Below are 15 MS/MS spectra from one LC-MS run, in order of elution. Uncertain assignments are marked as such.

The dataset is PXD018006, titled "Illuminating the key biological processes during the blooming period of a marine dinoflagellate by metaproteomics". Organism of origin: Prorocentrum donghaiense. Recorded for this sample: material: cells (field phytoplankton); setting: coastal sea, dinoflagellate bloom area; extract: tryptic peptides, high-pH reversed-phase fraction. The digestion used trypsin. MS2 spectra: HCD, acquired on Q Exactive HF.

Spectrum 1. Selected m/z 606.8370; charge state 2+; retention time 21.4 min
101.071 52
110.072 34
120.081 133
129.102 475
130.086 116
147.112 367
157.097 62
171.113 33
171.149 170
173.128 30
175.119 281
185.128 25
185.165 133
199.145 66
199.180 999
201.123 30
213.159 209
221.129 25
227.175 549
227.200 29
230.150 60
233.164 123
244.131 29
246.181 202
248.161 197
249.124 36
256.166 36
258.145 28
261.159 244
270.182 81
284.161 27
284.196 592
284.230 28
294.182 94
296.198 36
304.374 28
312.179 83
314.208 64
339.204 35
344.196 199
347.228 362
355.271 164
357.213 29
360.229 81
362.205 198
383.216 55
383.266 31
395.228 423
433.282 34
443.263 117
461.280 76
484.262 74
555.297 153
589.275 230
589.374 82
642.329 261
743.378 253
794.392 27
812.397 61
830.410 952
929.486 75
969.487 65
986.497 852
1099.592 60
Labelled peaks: none
Plausible peptides: unassigned

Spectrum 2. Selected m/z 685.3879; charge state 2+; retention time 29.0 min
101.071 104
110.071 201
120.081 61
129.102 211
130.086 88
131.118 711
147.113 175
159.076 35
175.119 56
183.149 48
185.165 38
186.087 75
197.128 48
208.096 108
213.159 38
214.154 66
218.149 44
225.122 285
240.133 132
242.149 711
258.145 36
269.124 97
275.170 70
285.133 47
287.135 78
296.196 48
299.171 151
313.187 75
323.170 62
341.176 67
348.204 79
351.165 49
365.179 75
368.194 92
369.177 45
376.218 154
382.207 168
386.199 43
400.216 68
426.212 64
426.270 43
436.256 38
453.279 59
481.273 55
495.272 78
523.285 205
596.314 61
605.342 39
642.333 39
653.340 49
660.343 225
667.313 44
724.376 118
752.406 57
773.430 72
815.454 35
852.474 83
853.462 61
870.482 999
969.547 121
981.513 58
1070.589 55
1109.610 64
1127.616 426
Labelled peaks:
m/z 870.482: y8
m/z 242.149: b2
m/z 1127.616: y11
m/z 225.122: b2-NH3
m/z 660.343: y6
m/z 129.102: y1-H2O
m/z 523.285: y5
m/z 110.071: imm. H
m/z 147.113: y1
m/z 382.207: b4-H2O
m/z 376.218: y4
m/z 299.171: b3
m/z 969.547: y9
m/z 101.071: imm. Q
m/z 269.124: internal QGT-H2O
m/z 130.086: y1-NH3
m/z 852.474: y8-H2O
m/z 348.204: internal PLH
m/z 287.135: internal QGT
m/z 495.272: internal PLHF
m/z 186.087: internal QG
m/z 773.430: y7
m/z 275.170: y3
m/z 400.216: b4
m/z 214.154: a2
m/z 1109.610: y11-H2O
m/z 120.081: imm. F
m/z 596.314: internal PLHFT
m/z 853.462: y8-NH3
m/z 481.273: b5-H2O
m/z 1070.589: y10
m/z 653.340: internal PLHFTG
m/z 197.128: internal VP
m/z 285.133: internal HF
m/z 218.149: y2
m/z 386.199: internal QGTV
m/z 642.333: y6-H2O
m/z 258.145: y3-NH3
m/z 159.076: internal GT
Plausible peptides:
1) LQGTVPLHFTGAK at M+1 (very strong)

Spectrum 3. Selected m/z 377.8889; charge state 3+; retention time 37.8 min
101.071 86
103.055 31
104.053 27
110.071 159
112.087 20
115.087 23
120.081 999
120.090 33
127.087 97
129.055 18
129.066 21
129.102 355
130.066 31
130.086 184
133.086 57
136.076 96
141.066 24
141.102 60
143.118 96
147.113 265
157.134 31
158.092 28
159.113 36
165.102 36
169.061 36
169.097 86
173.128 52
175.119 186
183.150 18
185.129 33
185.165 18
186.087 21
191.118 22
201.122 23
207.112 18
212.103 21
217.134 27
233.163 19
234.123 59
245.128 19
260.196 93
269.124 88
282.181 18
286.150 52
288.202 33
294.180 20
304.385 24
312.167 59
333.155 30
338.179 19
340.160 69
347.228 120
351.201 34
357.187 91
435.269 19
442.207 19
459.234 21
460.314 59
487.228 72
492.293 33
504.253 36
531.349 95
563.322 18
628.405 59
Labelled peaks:
m/z 120.081: imm. F
m/z 129.102: y1-H2O
m/z 147.113: y1
m/z 130.086: y1-NH3
m/z 347.228: y3
m/z 531.349: y5
m/z 260.196: y2
m/z 357.187: b4
m/z 269.124: b3-NH3
m/z 101.071: internal GA-CO
m/z 169.097: internal PA
m/z 487.228: b5-NH3
m/z 340.160: b4-NH3
m/z 141.102: internal PA-CO
m/z 628.405: y6
m/z 460.314: y4
m/z 173.128: internal IS-CO
m/z 286.150: b3
m/z 504.253: b5
m/z 185.129: internal AI
m/z 157.134: internal AI-CO
m/z 333.155: internal GGAF
m/z 217.134: internal FP-CO
m/z 201.122: internal IS
m/z 186.087: internal GGA
m/z 212.103: b2-NH3
m/z 129.066: internal GA
m/z 245.128: internal FP
m/z 282.181: internal PAI
Plausible peptides:
1) (carb)-KGGAFPAISLK (moderate)
2) K(carb)GGAFPAISLK (very weak)
Same sequence; the site is what is uncertain.

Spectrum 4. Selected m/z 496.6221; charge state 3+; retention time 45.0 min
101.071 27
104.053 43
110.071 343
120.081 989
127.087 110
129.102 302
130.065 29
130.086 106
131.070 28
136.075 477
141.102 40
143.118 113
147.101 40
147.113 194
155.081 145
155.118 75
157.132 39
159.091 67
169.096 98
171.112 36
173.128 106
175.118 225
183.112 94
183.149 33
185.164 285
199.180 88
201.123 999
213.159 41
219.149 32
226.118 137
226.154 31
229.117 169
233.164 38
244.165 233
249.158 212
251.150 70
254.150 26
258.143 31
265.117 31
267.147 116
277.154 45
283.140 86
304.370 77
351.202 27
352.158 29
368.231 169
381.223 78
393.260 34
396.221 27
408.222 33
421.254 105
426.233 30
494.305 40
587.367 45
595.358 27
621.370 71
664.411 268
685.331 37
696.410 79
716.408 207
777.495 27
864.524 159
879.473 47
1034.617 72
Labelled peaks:
m/z 201.123: a2
m/z 110.071: imm. H
m/z 129.102: y1-H2O
m/z 664.411: y6
m/z 244.165: y2
m/z 147.113: y1
m/z 229.117: b2
m/z 864.524: y8
m/z 226.118: internal GPA
m/z 130.086: y1-NH3
m/z 421.254: internal GILH
m/z 283.140: internal GPAG
m/z 381.223: y3
m/z 621.370: y13-H2O++
m/z 494.305: y4
m/z 258.143: a3
m/z 226.154: y2-H2O
m/z 426.233: internal PAGIS
m/z 777.495: y7
Plausible peptides:
1) N(deam)LGPAGISIGILHPK (very strong)

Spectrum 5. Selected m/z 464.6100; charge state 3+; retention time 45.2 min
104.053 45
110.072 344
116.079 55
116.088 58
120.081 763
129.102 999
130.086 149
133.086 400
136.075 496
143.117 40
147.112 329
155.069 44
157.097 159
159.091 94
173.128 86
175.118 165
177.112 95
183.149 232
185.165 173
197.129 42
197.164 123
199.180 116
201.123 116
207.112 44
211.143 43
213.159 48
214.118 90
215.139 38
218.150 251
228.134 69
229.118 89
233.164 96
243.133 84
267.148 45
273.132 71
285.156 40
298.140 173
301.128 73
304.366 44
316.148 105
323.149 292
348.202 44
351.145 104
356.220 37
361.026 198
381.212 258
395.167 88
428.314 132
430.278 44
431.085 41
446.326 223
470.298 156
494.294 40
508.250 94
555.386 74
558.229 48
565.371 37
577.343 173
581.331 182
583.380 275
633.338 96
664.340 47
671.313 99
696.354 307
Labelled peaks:
m/z 129.102: y1-H2O
m/z 136.075: imm. Y
m/z 147.112: y1
m/z 696.354: y6
m/z 583.380: b5
m/z 381.212: y3
m/z 218.150: y2
m/z 581.331: y5
m/z 298.140: internal LDS-H2O
m/z 470.298: b4
m/z 130.086: y1-NH3
m/z 201.123: y2-NH3
m/z 316.148: internal LDS
m/z 555.386: a5
m/z 211.143: b2-NH3
m/z 494.294: y4
m/z 356.220: internal LEL
m/z 565.371: b5-H2O
Plausible peptides:
1) KVLELLDSLYAK (very strong)

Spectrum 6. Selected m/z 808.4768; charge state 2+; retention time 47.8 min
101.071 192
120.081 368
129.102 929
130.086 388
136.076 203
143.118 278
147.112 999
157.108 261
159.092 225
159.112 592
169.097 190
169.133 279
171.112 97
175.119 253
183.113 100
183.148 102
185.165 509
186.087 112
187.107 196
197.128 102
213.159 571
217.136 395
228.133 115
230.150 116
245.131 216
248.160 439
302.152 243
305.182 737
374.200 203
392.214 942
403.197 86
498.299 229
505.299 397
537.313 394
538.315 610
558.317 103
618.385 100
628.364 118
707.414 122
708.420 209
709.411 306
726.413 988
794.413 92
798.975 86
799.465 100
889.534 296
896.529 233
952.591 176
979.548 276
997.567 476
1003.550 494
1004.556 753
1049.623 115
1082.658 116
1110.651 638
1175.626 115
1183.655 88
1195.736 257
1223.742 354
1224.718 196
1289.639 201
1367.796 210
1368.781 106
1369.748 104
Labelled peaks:
m/z 147.112: y1
m/z 726.413: b6
m/z 392.214: y4
m/z 129.102: y1-H2O
m/z 1004.556: y10
m/z 305.182: y3
m/z 1110.651: b10
m/z 213.159: internal VI
m/z 185.165: internal VI-CO
m/z 997.567: b9
m/z 248.160: y2
m/z 505.299: y5
m/z 130.086: y1-NH3
m/z 1223.742: b11
m/z 889.534: y9
m/z 143.118: internal LG-CO
m/z 979.548: b9-H2O
m/z 1195.736: a11
m/z 896.529: b8
m/z 498.299: b4
m/z 1367.796: b13
m/z 374.200: y4-H2O
m/z 230.150: y2-H2O
m/z 1082.658: a10
m/z 799.465: precursor-NH3++
m/z 618.385: y6
m/z 171.112: internal LG
m/z 798.975: precursor-H2O++
Plausible peptides:
1) RVIELDLGTLLSGTK at M+1 (very strong)

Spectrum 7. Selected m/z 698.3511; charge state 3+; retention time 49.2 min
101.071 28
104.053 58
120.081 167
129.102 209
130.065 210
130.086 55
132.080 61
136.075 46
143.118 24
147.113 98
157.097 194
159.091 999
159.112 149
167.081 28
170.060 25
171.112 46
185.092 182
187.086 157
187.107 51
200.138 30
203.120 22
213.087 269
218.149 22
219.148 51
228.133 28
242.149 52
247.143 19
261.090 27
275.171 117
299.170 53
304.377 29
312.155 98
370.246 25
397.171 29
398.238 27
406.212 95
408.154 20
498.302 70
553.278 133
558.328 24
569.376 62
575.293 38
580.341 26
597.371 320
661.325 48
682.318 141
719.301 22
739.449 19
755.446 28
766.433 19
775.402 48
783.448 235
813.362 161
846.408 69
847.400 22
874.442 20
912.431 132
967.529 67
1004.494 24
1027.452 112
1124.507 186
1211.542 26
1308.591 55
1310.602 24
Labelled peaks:
m/z 159.091: imm. W
m/z 597.371: b6
m/z 213.087: internal PD
m/z 783.448: b7
m/z 129.102: y1-H2O
m/z 157.097: internal PS-CO
m/z 1124.507: y10
m/z 185.092: internal PS
m/z 120.081: b3-H2O++
m/z 813.362: y7
m/z 682.318: y6
m/z 553.278: y5
m/z 912.431: y8
m/z 275.171: y3
m/z 1027.452: y9
m/z 312.155: internal PDV
m/z 147.113: y1
m/z 406.212: y4
m/z 498.302: b5
m/z 967.529: b9
m/z 569.376: a6
m/z 104.053: imm. M
m/z 1308.591: y12
m/z 130.086: y1-NH3
m/z 299.170: internal GIQ
m/z 242.149: internal IQ
m/z 171.112: internal GI
m/z 200.138: b2
m/z 397.171: internal PSPD
m/z 228.133: internal QV
m/z 101.071: imm. Q
m/z 167.081: internal PS-H2O
m/z 398.238: internal GIQV
m/z 261.090: internal ME
m/z 1211.542: y11
m/z 580.341: b6-NH3
m/z 370.246: b4
m/z 143.118: internal GI-CO
m/z 719.301: internal PDVMEF
m/z 218.149: y2
m/z 408.154: internal MEF
m/z 766.433: b7-NH3
Plausible peptides:
1) KAGIQVWPSPDVMEFMGAK at M+2 (very strong)

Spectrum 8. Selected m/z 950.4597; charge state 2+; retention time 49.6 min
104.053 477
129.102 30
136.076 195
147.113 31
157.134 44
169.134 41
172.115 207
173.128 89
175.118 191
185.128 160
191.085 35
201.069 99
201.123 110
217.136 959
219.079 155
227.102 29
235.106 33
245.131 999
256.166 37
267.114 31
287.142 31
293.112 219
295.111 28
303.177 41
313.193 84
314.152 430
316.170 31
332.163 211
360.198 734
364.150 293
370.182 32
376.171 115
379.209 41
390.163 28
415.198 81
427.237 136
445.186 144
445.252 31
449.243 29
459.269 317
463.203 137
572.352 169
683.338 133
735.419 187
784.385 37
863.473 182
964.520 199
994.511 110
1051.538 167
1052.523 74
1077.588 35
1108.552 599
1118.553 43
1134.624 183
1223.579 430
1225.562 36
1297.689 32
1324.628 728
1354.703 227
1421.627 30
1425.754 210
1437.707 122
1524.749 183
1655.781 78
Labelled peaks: none
Plausible peptides: not identified

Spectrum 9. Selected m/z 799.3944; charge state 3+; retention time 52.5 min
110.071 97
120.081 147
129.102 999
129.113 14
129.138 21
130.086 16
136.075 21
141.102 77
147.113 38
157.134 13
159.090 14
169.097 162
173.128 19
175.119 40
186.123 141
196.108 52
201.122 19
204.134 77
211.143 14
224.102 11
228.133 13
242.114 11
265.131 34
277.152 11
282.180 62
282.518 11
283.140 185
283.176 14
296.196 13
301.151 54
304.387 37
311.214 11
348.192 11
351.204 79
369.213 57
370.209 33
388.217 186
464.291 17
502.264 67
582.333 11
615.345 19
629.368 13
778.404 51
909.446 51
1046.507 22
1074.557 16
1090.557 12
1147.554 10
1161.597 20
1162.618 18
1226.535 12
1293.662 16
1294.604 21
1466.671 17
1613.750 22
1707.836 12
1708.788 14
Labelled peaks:
m/z 129.102: y1-H2O
m/z 388.217: y4
m/z 283.140: b3-H2O
m/z 120.081: imm. F
m/z 186.123: y2-H2O
m/z 110.071: imm. H
m/z 204.134: y2
m/z 502.264: y5
m/z 282.180: internal PAI
m/z 369.213: internal PAIS
m/z 301.151: b3
m/z 909.446: y8
m/z 778.404: y7
m/z 147.113: y1
m/z 370.209: y4-H2O
m/z 1046.507: y9
m/z 1613.750: y14
m/z 1294.604: y11
m/z 136.075: imm. Y
m/z 615.345: y6
m/z 1466.671: y13
m/z 130.086: y1-NH3
m/z 283.176: internal GKP
m/z 1708.788: y15-H2O
m/z 629.368: internal PAISLF
m/z 242.114: internal PSG
m/z 582.333: b6
m/z 224.102: internal PSG-H2O
m/z 348.192: internal SLF
m/z 1147.554: y10
Plausible peptides:
1) N(deam)GKPAISLFGDFTHMYINPSGK at M+1 (strong)

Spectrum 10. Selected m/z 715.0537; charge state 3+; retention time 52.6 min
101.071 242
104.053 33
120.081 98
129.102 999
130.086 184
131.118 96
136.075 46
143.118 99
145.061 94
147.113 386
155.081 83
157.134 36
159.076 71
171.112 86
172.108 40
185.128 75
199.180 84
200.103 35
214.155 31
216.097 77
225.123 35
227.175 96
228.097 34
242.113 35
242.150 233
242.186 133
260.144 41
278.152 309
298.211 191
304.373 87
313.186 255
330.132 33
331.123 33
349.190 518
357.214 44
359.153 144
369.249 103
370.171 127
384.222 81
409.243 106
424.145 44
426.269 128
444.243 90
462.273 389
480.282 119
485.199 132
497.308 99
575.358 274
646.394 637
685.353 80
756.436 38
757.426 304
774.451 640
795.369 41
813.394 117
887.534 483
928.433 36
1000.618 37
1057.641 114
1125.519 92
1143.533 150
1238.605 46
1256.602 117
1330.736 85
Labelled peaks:
m/z 129.102: y1-H2O
m/z 774.451: y7
m/z 646.394: y6
m/z 349.190: y3
m/z 887.534: y8
m/z 462.273: y4
m/z 147.113: y1
m/z 278.152: y2
m/z 757.426: y7-NH3
m/z 575.358: y5
m/z 313.186: internal LQA
m/z 101.071: imm. Q
m/z 242.150: internal LQ
m/z 298.211: internal AII
m/z 130.086: y1-NH3
m/z 1143.533: b12
m/z 242.186: b2
m/z 485.199: internal PGSQN(deam)
m/z 426.269: internal LLQA
m/z 370.171: internal PGSQ
m/z 1256.602: b13
m/z 1057.641: y10
m/z 369.249: internal AIIA
m/z 143.118: internal GL-CO
m/z 227.175: internal LL
m/z 145.061: internal GS
m/z 1125.519: b12-H2O
m/z 444.243: b4
m/z 171.112: internal GL
m/z 1330.736: y13
m/z 199.180: internal LL-CO
m/z 155.081: internal PG
m/z 685.353: b7
m/z 216.097: internal SQ
m/z 185.128: internal AI
m/z 159.076: internal GT
m/z 1238.605: b13-H2O
m/z 357.214: b3
m/z 260.144: y2-H2O
m/z 172.108: internal QA-CO
m/z 1000.618: y9
m/z 157.134: internal AI-CO
m/z 928.433: b9
m/z 200.103: internal QA
m/z 242.113: internal SPG
m/z 104.053: imm. M
m/z 331.123: internal SQN(deam)
m/z 214.155: internal LQ-CO
Plausible peptides:
1) LKDSPGSQN(deam)GTGLLQAIIAMK (very strong)

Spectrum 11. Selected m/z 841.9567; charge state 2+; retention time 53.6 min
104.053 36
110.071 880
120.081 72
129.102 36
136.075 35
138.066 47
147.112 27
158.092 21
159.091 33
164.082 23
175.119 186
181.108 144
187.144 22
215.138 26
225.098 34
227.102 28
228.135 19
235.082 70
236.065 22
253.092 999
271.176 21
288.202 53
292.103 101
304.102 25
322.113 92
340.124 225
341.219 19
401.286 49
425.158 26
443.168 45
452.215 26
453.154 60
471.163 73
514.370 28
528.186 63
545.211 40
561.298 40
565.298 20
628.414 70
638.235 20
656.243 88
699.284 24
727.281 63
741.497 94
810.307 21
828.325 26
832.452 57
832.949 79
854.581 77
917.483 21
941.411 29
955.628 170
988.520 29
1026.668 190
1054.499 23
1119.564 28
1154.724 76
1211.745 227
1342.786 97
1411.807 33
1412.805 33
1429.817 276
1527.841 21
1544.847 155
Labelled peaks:
m/z 253.092: b2
m/z 110.071: imm. H
m/z 1429.817: y13
m/z 1211.745: y11
m/z 340.124: b3
m/z 1026.668: y9
m/z 175.119: y1
m/z 955.628: y8
m/z 1544.847: y14
m/z 1342.786: y12
m/z 741.497: y6
m/z 322.113: b3-H2O
m/z 656.243: b6
m/z 832.949: precursor-NH3++
m/z 854.581: y7
m/z 1154.724: y10
m/z 471.163: b4
m/z 235.082: b2-H2O
m/z 628.414: y5
m/z 727.281: b7
m/z 528.186: b5
m/z 453.154: b4-H2O
m/z 832.452: precursor-H2O++
m/z 288.202: y2
m/z 401.286: y3
m/z 443.168: a4
m/z 104.053: imm. M
m/z 225.098: a2
m/z 1412.805: y13-H2O 13C
m/z 1411.807: y13-H2O
m/z 941.411: b9
m/z 514.370: y4
m/z 215.138: internal TL
m/z 828.325: b8
m/z 699.284: a7
m/z 1054.499: b10
m/z 187.144: internal TL-CO
m/z 271.176: y2-NH3
m/z 158.092: y1-NH3
m/z 638.235: b6-H2O
m/z 341.219: internal LLN
m/z 228.135: internal LN
Plausible peptides:
1) HDSMGQATLLNLLLR at M+1 (very strong)

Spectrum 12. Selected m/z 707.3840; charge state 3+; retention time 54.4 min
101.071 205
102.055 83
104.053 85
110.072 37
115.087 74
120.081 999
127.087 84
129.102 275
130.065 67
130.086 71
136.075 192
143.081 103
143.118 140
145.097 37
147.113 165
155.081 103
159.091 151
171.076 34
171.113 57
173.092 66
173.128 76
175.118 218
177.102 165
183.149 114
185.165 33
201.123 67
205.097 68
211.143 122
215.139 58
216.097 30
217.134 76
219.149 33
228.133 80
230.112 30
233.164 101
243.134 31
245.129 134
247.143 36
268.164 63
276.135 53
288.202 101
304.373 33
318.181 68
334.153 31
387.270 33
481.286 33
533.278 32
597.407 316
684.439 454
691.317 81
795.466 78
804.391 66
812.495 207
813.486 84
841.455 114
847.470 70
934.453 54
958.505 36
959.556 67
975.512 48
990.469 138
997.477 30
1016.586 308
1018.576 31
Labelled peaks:
m/z 120.081: imm. F
m/z 684.439: y6
m/z 597.407: y5
m/z 1016.586: y9
m/z 175.118: y1
m/z 812.495: y7
m/z 101.071: imm. Q
m/z 177.102: internal GF-CO
m/z 159.091: imm. W
m/z 143.118: internal GI-CO
m/z 990.469: b9
m/z 211.143: internal PL
m/z 183.149: internal PL-CO
m/z 288.202: y2
m/z 102.055: imm. E
m/z 691.317: b6
m/z 228.133: internal GIG
m/z 795.466: y7-NH3
m/z 205.097: internal GF
m/z 318.181: internal IGF
m/z 959.556: y8
m/z 215.139: internal LE-CO
m/z 171.113: internal GI
m/z 276.135: internal FQ
m/z 171.076: b4-NH3++
m/z 387.270: y3
m/z 243.134: internal LE
m/z 334.153: internal FW
m/z 216.097: internal QS
Plausible peptides:
1) DGGKFWLEGIGFQSPLVLR at M+1 (very strong)

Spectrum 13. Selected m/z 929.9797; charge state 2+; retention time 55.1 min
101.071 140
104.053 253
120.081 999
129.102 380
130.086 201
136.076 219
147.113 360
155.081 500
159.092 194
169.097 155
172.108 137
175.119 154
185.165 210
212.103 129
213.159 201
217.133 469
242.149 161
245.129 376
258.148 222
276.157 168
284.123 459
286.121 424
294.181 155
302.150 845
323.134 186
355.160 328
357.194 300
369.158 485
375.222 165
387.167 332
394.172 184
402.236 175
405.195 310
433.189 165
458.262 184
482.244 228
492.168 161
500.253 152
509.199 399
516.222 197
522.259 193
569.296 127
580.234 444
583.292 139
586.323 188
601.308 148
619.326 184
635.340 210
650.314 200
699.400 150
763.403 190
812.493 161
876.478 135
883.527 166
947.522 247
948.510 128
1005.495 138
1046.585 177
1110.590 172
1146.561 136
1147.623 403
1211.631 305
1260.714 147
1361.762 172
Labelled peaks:
m/z 120.081: imm. F
m/z 302.150: b3
m/z 217.133: a2
m/z 286.121: internal PGM
m/z 129.102: y1-H2O
m/z 245.129: b2
m/z 147.113: y1
m/z 387.167: internal PGMT
m/z 405.195: a4
m/z 1211.631: y10
m/z 104.053: imm. M
m/z 947.522: y8
m/z 258.148: y2-H2O
m/z 136.076: imm. Y
m/z 130.086: y1-NH3
m/z 650.314: y5
m/z 516.222: b5-H2O
m/z 522.259: y4
m/z 763.403: y6
m/z 586.323: y5-CH4SO
m/z 458.262: y4-CH4SO
m/z 1046.585: y9-CH4SO
m/z 1110.590: y9
m/z 1361.762: y12-CH4SO
m/z 276.157: y2
m/z 883.527: y8-CH4SO
m/z 433.189: b4
m/z 375.222: y3
m/z 812.493: y7-CH4SO
m/z 500.253: internal PGMTI
m/z 699.400: y6-CH4SO
m/z 1260.714: y11-CH4SO
m/z 101.071: imm. Q
m/z 876.478: y7
Plausible peptides:
1) FPGMTITYALIQM(ox)VEK at M+1 (very strong)

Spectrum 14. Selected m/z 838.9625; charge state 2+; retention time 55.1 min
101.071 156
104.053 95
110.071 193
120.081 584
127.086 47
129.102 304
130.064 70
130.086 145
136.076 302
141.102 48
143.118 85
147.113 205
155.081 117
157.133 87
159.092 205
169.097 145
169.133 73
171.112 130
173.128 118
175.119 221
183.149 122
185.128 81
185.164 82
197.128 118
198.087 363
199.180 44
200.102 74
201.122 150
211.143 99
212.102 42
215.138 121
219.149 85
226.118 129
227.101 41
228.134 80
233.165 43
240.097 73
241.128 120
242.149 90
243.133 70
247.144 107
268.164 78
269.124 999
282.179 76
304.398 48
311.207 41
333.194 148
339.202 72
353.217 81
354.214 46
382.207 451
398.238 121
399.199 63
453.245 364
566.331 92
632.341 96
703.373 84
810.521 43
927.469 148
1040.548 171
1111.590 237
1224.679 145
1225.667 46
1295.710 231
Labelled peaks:
m/z 269.124: b3
m/z 382.207: b4
m/z 453.245: b5
m/z 198.087: b2
m/z 129.102: y1-H2O
m/z 1111.590: y10
m/z 1295.710: y12
m/z 159.092: imm. W
m/z 147.113: y1
m/z 110.071: imm. H
m/z 1040.548: y9
m/z 201.122: internal LS
m/z 333.194: y2
m/z 927.469: y8
m/z 1224.679: y11
m/z 130.086: y1-NH3
m/z 169.097: internal PA
m/z 171.112: internal GL
m/z 215.138: internal LE-CO
m/z 241.128: a3
m/z 173.128: internal LS-CO
m/z 632.341: y5
m/z 566.331: b6
m/z 242.149: internal AGL
m/z 157.133: internal AI-CO
m/z 143.118: internal GL-CO
m/z 703.373: y6
m/z 353.217: internal PAIA
m/z 185.128: internal AI
m/z 282.179: internal PAI
m/z 243.133: internal LE
m/z 141.102: internal PA-CO
m/z 354.214: a4
Plausible peptides:
1) (carb)-GPAIALALSHAGLEWK (strong)

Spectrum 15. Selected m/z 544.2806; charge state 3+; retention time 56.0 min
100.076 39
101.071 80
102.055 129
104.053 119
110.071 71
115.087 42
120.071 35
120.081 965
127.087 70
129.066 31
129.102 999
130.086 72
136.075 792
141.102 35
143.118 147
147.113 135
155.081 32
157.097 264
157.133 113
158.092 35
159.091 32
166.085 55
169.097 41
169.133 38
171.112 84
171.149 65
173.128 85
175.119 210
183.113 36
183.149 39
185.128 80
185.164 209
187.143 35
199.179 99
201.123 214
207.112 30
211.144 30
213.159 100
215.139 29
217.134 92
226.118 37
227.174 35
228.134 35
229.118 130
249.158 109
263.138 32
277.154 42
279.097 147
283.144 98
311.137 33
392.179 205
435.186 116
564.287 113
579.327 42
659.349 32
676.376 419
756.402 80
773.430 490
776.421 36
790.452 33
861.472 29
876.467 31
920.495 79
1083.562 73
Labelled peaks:
m/z 129.102: a1
m/z 120.081: imm. F
m/z 136.075: imm. Y
m/z 773.430: y6
m/z 676.376: y5
m/z 157.097: b1
m/z 201.123: internal DI-CO
m/z 175.119: y1
m/z 392.179: internal YDI
m/z 279.097: internal YD
m/z 229.118: internal DI
m/z 435.186: b3
m/z 249.158: internal IY-CO
m/z 283.144: internal YF-CO
m/z 101.071: imm. Q
m/z 756.402: y6-NH3
m/z 920.495: y7
m/z 1083.562: y8
m/z 277.154: internal IY
m/z 579.327: y4
m/z 226.118: internal PQ
m/z 158.092: y1-NH3
m/z 311.137: internal YF
m/z 659.349: y5-NH3
Plausible peptides:
1) (carb)-IYDIYFPPQYLR (moderate)